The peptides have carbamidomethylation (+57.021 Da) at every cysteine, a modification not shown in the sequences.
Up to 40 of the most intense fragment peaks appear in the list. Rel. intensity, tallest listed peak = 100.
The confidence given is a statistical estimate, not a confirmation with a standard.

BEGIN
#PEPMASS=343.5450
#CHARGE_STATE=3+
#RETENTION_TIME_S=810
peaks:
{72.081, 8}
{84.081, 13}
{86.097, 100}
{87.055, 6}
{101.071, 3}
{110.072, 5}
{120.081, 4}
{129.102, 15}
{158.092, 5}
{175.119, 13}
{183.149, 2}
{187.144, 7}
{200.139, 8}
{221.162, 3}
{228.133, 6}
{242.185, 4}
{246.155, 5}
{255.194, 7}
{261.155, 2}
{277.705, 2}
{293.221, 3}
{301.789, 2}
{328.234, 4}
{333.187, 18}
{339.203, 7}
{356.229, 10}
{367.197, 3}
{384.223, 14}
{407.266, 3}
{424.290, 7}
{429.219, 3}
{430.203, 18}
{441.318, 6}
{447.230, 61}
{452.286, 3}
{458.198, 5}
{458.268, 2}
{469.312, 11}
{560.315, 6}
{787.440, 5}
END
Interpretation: IKNILNSAR (99%)
Backbone bonds with an ion: 8 of 8; From protein: ATP synthase subunit 4 (SMACR_00437, A0A8S8ZMA4); Neutral mass: 1027.613 Da
Identified fragments:
84.081 imm. K-NH3
86.097 imm. L/I
87.055 imm. N
158.092 y1-NH3
175.119 y1
200.139 internal NI-CO
228.133 internal NI
242.185 b2
246.155 y2
328.234 a3
333.187 y3
339.203 b3-NH3
356.229 b3
429.219 y4-H2O
430.203 y4-NH3
441.318 a4
447.230 y4
452.286 b4-NH3
458.268 y8++
469.312 b4
560.315 y5
787.440 y7

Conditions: The sample derives from Sordaria macrospora. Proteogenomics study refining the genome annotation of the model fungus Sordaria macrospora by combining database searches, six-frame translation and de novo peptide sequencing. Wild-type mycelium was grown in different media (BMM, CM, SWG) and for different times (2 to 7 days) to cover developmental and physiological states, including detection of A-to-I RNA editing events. Conditions of this sample: strain: R19027 (wild type); genotype: wild type; genome: PRJNA391581; material: mycelium; time: 7 days; medium: BMM liquid medium; method: trypsin digestion, pH 8. Proteins were digested with trypsin.